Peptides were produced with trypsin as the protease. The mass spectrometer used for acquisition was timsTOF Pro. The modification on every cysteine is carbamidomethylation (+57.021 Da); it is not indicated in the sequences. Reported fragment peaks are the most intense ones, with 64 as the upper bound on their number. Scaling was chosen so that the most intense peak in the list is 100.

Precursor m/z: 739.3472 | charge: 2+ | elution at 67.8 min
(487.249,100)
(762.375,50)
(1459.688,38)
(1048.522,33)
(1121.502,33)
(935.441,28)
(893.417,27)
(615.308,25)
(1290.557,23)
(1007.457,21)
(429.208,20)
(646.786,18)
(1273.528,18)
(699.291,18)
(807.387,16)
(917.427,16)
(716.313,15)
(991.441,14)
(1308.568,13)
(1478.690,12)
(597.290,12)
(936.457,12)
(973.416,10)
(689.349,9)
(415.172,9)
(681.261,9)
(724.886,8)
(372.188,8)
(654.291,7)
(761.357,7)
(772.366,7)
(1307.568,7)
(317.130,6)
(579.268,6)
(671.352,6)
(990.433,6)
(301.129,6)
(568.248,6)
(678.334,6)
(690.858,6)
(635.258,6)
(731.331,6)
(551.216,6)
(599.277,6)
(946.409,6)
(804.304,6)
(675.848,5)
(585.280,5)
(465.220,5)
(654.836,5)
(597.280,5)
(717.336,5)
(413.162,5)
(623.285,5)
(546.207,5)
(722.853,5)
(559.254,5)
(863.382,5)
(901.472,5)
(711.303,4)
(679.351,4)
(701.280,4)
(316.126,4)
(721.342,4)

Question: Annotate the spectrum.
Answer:
m/z 487.25: y5
m/z 762.38: y7
m/z 1121.50: y10
m/z 893.42: y8
m/z 615.31: y6
m/z 1290.56: y11-NH3
m/z 1007.46: y9
m/z 699.29: b6-NH3
m/z 716.31: b6
m/z 991.44: b8
m/z 597.29: y6-H2O
m/z 415.17: internal WNN
m/z 372.19: y4-H2O
m/z 654.29: y11++
m/z 1307.57: y11
m/z 990.43: y9-NH3
m/z 301.13: internal WN
m/z 568.25: b5-NH3
m/z 585.28: b5
m/z 546.21: internal WNNM
m/z 863.38: b7

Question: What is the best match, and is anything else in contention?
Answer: GLWNNMFQPEGGK
Certainty: firm
Also possible: none

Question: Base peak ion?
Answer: The peak at m/z 487.249 is y5: the last 5 residues (PEGGK), charge 1+.

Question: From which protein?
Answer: Phospholipase B1, membrane-associated (GSONMT00034547001, A0A060X5K2, Oncorhynchus mykiss), residues 340 to 352; it is shared, with other genes numbering 1.

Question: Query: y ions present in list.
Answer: y5, y6, y7, y8, y9, y10 and y11.